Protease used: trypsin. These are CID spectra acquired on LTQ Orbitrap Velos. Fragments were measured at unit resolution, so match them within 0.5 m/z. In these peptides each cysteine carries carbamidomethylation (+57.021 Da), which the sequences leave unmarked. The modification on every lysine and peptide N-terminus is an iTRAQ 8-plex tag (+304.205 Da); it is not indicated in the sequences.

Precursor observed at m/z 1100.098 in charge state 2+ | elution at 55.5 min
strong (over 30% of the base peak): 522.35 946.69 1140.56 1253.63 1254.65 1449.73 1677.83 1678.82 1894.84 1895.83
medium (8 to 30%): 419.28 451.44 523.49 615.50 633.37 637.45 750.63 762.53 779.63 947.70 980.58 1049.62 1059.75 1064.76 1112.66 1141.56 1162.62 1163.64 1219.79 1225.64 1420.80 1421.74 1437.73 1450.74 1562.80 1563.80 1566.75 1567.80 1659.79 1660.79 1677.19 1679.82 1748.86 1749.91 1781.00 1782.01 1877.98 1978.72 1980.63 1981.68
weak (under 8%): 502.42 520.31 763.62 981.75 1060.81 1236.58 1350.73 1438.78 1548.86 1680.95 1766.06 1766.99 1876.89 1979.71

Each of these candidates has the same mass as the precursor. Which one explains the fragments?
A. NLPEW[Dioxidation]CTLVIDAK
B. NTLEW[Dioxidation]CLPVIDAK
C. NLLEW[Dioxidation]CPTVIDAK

B - NTLEW[Dioxidation]CLPVIDAK. The b and y ion matches total 11 for A, 23 for B and 11 for C.

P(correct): 0.90
Peak annotations: 419.28 b1 | 451.44 y1 | 502.42 b2-H2O | 520.31 b2 | 522.35 y2 | 523.49 y2 13C | 615.50 b3-H2O | 633.37 b3 | 637.45 y3 | 750.63 y4 | 762.53 b4 | 763.62 b4 13C | 946.69 y6 | 947.70 y6 13C | 980.58 b5 | 981.75 b5 13C | 1059.75 y7 | 1060.81 y7 13C | 1140.56 b6 | 1141.56 b6 13C | 1219.79 y8 | 1225.64 a7 | 1236.58 b7-NH3 | 1253.63 b7 | 1254.65 b7 13C | 1350.73 b8 | 1420.80 y9-NH3 | 1421.74 y9-NH3 13C | 1437.73 y9 | 1438.78 y9 13C | 1449.73 b9 | 1450.74 b9 13C | 1548.86 y10-H2O | 1562.80 b10 | 1563.80 b10 13C | 1566.75 y10 | 1567.80 y10 13C | 1659.79 b11-H2O | 1677.83 b11 | 1678.82 b11 13C | 1748.86 b12 | 1749.91 b12 13C | 1781.00 y12 | 1782.01 y12 13C